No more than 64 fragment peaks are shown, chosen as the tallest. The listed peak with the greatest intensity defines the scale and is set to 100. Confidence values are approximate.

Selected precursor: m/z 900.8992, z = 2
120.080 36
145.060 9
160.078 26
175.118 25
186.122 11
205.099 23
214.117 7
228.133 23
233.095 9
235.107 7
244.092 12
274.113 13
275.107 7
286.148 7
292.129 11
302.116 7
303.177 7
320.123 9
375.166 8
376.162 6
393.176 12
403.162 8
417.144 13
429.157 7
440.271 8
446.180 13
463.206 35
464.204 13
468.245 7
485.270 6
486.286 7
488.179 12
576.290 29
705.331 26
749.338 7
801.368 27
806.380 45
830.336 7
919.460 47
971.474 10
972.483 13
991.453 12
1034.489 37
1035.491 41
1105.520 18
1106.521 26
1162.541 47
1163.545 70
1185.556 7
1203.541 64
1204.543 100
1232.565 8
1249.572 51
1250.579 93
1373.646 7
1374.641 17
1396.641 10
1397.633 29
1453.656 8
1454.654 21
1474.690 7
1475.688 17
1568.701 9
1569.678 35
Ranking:
1. MTN[+0.9840]GFSGADLTEIC[+57.0215]QR (confidence 0.35)
Peak assignments:
175.12	y_1
303.18	y_2
463.21	y_3
576.29	y_4
705.33	y_5
806.38	y_6
919.46	y_7
1034.49	y_8
1105.52	y_9
1162.54	y_10
1249.57	y_11
1396.64	y_12
1453.66	y_13
1568.70	y_14
233.10	b_2
286.15	y_2-NH3
446.18	y_3-NH3
1232.57	y_11-NH3
205.10	a_2
320.12	a_3
244.09	GAD internal
292.13	GFS internal
403.16	EIC[+57.0215] internal
120.08	imm. F
1035.49	y_8 isotope

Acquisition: Sample origin: Mus musculus. Experimental condition: material: liver; extract: carbamyl-lysine peptide immunoenrichment. The peptides result from digestion with trypsin. The instrument in this experiment was Orbitrap Fusion Lumos; ions were fragmented by HCD.